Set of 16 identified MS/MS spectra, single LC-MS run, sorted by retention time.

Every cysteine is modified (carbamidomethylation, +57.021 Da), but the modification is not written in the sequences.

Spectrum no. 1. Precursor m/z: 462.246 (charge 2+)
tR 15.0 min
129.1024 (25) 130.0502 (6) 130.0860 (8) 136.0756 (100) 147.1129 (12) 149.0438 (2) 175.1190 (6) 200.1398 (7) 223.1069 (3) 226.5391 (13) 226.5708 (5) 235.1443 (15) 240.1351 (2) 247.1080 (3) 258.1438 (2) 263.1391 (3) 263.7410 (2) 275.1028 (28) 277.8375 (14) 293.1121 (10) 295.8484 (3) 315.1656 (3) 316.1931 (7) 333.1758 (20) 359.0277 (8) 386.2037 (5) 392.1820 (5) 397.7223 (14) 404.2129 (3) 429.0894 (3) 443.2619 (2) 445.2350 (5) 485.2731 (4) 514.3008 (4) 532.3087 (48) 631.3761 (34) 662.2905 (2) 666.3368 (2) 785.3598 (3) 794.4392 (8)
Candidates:
1) [Acetyl]-SYVAKGEK (prob. 99%)
Calculated mass: 922.4760 Da
Assigned peaks:
ion	m/z
y1-H2O	129.10
b1	130.05
y1-NH3	130.09
imm(Y)	136.08
y1	147.11
int. AK	200.14
int. YV-CO	235.14
y2-H2O	258.14
int. YV	263.14
b2-H2O	275.10
b2	293.11
y3-H2O	315.17
y6^2	316.19
y3	333.18
int. AKGE	386.20
b3	392.18
y7^2	397.72
y4-H2O	443.26
y5-H2O	514.30
y5	532.31
y6	631.38
y7	794.44

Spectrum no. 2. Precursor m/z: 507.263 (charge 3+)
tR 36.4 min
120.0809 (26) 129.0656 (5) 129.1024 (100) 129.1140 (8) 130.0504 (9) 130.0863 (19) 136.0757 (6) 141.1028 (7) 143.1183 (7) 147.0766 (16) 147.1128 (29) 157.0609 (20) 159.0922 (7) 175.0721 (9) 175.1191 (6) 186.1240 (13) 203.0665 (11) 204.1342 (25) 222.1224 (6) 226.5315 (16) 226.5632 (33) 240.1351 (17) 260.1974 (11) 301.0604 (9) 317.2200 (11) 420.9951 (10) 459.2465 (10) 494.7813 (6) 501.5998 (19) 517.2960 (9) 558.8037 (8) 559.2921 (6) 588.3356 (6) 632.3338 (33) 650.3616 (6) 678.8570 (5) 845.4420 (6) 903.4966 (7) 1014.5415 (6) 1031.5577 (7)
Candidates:
1) SDTGKQSQEWLLK (prob. 90%)
Calculated mass: 1518.7678 Da
Assigned peaks:
ion	m/z
y1-H2O	129.10
y1-NH3	130.09
y1	147.11
imm(W)	159.09
a2	175.07
b2	203.07
y2	260.20
y11-H2O^2	650.36
y7	903.50
y8	1031.56

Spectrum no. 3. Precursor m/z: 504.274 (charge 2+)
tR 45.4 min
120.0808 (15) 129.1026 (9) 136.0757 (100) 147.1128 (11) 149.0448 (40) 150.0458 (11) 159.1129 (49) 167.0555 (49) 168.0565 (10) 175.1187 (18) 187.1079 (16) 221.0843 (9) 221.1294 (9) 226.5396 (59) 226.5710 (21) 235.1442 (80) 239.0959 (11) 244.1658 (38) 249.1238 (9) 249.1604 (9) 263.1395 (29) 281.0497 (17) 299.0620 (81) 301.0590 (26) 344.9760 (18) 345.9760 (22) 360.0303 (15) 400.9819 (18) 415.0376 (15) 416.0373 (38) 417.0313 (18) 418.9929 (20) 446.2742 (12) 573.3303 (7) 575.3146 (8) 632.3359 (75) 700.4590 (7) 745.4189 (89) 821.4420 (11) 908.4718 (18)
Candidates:
1) SVTFLTDPK (prob. 90%)
Calculated mass: 1006.5335 Da
Assigned peaks:
ion	m/z
imm(F)	120.08
y1-H2O	129.10
y1	147.11
a2	159.11
b2	187.11
y2	244.17
y5	573.33
y7	821.44
Probably co-isolated: VYLGELSAR/2 at m/z 504.28, with y1 175.12, b2 263.14, y4 446.27, y5 575.31, y6 632.34, y7 745.42

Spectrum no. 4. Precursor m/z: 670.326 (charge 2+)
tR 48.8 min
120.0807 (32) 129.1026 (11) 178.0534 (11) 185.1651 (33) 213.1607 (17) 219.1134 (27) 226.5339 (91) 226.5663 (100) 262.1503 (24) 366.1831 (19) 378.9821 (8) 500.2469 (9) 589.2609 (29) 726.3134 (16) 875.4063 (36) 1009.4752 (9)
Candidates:
1) AFFVPNGSQNMK (prob. 90%)
Calculated mass: 1338.6391 Da
Assigned peaks:
ion	m/z
imm(F)	120.08
y1-H2O	129.10
b2	219.11
b3	366.18
y8	875.41

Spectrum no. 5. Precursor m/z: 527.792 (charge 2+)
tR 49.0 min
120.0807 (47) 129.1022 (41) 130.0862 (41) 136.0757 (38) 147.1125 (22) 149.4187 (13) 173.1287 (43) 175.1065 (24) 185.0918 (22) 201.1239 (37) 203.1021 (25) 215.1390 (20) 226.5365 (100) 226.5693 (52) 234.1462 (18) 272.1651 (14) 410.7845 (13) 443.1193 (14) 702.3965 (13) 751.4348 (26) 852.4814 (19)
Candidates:
1) TTTFASLVSK (prob. 90%)
Calculated mass: 1053.5706 Da
Assigned peaks:
ion	m/z
imm(F)	120.08
y1-H2O	129.10
y1-NH3	130.09
y1	147.11
a2	175.11
b2-H2O	185.09
b2	203.10
y2	234.15
y7	751.43
y8	852.48

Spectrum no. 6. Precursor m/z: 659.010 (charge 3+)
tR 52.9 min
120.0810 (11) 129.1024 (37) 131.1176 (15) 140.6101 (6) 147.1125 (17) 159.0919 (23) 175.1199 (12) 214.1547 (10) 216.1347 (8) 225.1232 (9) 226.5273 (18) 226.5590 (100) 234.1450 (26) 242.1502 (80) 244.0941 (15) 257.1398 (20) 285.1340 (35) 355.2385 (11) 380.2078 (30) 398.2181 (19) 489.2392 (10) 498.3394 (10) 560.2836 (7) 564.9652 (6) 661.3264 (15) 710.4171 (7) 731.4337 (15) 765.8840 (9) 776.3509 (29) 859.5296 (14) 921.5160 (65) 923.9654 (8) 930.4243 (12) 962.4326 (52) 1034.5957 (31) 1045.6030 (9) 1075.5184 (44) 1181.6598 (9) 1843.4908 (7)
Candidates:
1) KANEGDDSIWKDAVLVSK (prob. 90%)
Calculated mass: 1974.0058 Da
Assigned peaks:
ion	m/z
y1-H2O	129.10
y1	147.11
imm(W)	159.09
y2-H2O	216.13
y2	234.15
y7	731.43
y8	859.53
y17^2	923.97
b9	930.42
y9	1045.60
Probably co-isolated: LQLWDTAGQER/2 at m/z 658.83, with y1 175.12, b2 242.15, y4 489.24, y5 560.28, y6 661.33, y7 776.35, y8 962.43, y9 1075.52

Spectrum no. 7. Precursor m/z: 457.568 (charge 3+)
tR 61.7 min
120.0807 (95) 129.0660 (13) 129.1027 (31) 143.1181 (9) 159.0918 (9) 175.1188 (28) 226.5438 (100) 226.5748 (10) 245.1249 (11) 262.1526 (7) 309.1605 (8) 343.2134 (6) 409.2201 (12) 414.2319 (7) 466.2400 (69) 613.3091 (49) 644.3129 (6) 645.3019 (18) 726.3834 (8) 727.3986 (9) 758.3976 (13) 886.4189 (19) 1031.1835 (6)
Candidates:
1) AGDKICLFGFSR (prob. 99%)
Calculated mass: 1369.6813 Da
Assigned peaks:
ion	m/z
imm(F)	120.08
b2	129.07
y1	175.12
y2-NH3	245.12
y2	262.15
y3	409.22
int. GDKI	414.23
y4	466.24
y5	613.31
b6	645.30
y6	726.38
y7	886.42

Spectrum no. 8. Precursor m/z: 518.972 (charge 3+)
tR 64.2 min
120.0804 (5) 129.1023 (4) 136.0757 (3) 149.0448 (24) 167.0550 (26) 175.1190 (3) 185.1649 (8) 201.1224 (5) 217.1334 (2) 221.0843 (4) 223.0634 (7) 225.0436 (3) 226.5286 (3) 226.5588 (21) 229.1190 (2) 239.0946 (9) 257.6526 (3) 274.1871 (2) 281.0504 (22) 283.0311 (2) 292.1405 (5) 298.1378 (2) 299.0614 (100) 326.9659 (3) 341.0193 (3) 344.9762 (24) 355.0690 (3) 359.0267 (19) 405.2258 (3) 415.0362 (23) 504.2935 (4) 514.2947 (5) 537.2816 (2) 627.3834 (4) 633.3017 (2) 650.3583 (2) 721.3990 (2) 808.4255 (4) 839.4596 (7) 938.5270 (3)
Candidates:
1) VLPGHIVPDIPLER (prob. 90%)
Calculated mass: 1553.8930 Da
Assigned peaks:
ion	m/z
y1	175.12
a2	185.16
y4^2	257.65
b5	504.29
y4	514.29
y5	627.38
y7	839.46
y8	938.53
Probably co-isolated: DLSAIGFGTR/2 at m/z 518.77, with b2 229.12, y5 537.28, y6 650.36, y7 721.40, y8 808.43

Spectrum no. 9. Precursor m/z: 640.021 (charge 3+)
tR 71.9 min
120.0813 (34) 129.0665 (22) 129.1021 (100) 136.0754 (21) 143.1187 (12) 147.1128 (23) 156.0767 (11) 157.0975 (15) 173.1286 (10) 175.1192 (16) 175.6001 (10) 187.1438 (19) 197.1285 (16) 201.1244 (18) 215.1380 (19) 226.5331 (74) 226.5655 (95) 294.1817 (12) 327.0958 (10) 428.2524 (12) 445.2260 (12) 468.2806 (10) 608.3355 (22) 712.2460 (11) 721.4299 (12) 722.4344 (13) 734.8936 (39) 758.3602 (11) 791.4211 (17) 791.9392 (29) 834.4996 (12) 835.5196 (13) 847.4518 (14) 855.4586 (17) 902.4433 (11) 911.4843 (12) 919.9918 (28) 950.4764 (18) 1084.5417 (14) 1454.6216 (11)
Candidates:
1) KIPGGGMQDSLLISGVAFK (prob. 90%)
Calculated mass: 1917.0394 Da
Assigned peaks:
ion	m/z
imm(F)	120.08
y1-H2O	129.10
y1	147.11
y2	294.18
y6	608.34
y7	721.43
y8	834.50
b11	1084.54

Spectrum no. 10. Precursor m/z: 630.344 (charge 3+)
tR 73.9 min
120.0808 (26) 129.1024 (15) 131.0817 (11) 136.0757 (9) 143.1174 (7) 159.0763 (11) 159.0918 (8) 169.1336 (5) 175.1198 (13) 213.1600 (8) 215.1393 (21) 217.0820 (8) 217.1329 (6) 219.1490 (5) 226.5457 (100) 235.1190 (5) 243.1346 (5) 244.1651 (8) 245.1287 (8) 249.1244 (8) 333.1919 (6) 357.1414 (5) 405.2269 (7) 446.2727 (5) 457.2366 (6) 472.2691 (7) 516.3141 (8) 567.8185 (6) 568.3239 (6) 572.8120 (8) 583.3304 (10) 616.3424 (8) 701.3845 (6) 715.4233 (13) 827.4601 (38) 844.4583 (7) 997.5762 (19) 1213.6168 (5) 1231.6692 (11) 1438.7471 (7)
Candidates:
1) GTTDIVAPHGIPVDLLDR (prob. 90%)
Calculated mass: 1888.0054 Da
Assigned peaks:
ion	m/z
a2	131.08
b2	159.08
y1	175.12
b4-H2O	357.14
y7-H2O^2	405.23
y4	516.31
y10^2	567.82
y10^2 13C	568.32
y11^2	616.34
y13^2	701.38
y7	827.46
y9	997.58
y11	1231.67

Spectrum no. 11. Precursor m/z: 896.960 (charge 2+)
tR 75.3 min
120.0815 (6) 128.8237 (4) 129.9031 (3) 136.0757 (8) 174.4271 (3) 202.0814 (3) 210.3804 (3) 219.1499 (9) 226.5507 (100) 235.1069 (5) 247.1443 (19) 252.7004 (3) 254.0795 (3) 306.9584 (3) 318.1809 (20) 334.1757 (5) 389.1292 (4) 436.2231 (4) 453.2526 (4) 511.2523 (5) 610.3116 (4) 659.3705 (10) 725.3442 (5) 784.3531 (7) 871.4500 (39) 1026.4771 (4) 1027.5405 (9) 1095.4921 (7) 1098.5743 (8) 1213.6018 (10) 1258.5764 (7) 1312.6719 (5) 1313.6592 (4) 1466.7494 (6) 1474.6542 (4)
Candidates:
1) VFAYVDAGVPDGLQVDK (prob. 99%)
Calculated mass: 1791.9043 Da
Assigned peaks:
ion	m/z
imm(F)	120.08
imm(Y)	136.08
a2	219.15
int. AY	235.11
b2	247.14
b3	318.18
int. AYV	334.18
int. PDGLQ	511.25
y6	659.37
y8	871.45
y10	1027.54
y11	1098.57
y12	1213.60
y13	1312.67

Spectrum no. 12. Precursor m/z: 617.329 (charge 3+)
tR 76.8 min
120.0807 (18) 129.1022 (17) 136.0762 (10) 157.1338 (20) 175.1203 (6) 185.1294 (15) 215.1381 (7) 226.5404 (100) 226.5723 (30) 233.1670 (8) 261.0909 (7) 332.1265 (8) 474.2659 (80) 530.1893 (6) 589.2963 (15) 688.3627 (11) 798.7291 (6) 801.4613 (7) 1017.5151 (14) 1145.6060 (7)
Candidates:
1) IAMEFLKDTLVDPTTR (prob. 99%)
Calculated mass: 1848.9655 Da
Assigned peaks:
ion	m/z
imm(F)	120.08
a2	157.13
y1	175.12
b2	185.13
int. TL	215.14
int. ME	261.09
int. AME	332.13
y4	474.27
y5	589.30
y6	688.36
y7	801.46
y9	1017.52
y10	1145.61

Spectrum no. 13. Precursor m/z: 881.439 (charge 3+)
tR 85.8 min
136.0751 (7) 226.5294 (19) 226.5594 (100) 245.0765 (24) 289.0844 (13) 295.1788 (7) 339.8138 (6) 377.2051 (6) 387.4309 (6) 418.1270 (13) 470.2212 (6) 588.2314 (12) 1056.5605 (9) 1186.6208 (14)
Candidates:
1) [Acetyl]-MDEIGIEIQKQEPTFEHVVTEK (prob. 90%)
Calculated mass: 2641.2945 Da
Assigned peaks:
ion	m/z
b2	289.08
y3	377.21
b3	418.13
b5	588.23
y18^2	1056.56
y10	1186.62

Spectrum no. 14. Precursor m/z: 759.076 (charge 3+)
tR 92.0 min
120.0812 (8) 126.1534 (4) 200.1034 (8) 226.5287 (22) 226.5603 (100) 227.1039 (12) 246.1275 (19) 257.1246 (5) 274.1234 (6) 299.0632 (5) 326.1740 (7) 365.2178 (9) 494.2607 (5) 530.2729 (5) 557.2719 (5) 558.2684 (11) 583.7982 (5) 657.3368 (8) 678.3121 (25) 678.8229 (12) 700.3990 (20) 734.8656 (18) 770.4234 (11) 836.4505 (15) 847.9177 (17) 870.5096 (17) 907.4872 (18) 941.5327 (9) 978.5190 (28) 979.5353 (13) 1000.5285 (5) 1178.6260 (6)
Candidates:
1) CIGQVVIAQQSIAAGTIAEFAK (prob. 90%)
Calculated mass: 2274.2042 Da
Assigned peaks:
ion	m/z
imm(F)	120.08
int. AAG	200.10
a2	246.13
b2	274.12
y3	365.22
y4	494.26
a5	530.27
b5	558.27
b6	657.34
b7	770.42
y8	836.45
y9	907.49
y10	978.52
y12	1178.63

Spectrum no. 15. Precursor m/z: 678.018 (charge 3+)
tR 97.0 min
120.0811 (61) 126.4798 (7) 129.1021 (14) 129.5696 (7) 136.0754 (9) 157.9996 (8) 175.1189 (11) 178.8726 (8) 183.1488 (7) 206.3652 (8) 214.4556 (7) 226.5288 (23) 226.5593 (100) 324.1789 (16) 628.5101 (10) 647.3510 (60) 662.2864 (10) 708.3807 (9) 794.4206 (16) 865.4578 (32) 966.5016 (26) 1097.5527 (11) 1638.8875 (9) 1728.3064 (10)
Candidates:
1) FDKGFLLNMTAFPEFVR (prob. 90%)
Calculated mass: 2031.0288 Da
Assigned peaks:
ion	m/z
imm(F)	120.08
y1	175.12
y5^2	324.18
y5	647.35
y6	794.42
y7	865.46
y8	966.50
y9	1097.55

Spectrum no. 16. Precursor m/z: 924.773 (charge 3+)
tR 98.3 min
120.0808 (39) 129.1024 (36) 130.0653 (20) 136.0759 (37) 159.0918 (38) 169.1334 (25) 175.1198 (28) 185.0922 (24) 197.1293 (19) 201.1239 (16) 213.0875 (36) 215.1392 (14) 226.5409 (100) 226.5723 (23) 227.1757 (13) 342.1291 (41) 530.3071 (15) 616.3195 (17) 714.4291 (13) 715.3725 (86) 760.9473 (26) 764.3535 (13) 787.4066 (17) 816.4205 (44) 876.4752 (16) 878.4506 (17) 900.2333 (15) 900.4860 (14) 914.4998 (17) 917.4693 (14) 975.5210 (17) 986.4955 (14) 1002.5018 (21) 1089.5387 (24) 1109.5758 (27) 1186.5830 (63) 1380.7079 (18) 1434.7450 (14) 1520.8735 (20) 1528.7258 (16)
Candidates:
1) ISATDWLEESLPDEPSWTPQDTVR (prob. 90%)
Calculated mass: 2771.2926 Da
Assigned peaks:
ion	m/z
imm(W)	159.09
y1	175.12
b2	201.12
int. PDE	342.13
y6	715.37
y13^2	764.35
b7	787.41
y7	816.42
y8	1002.50
y9	1089.54
y10	1186.58

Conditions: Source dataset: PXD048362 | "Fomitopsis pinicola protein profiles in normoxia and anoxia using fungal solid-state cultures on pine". Source species: Fomitopsis pinicola. The proteins underwent trypsin digestion. What were the spectra measured on? Orbitrap Exploris 480.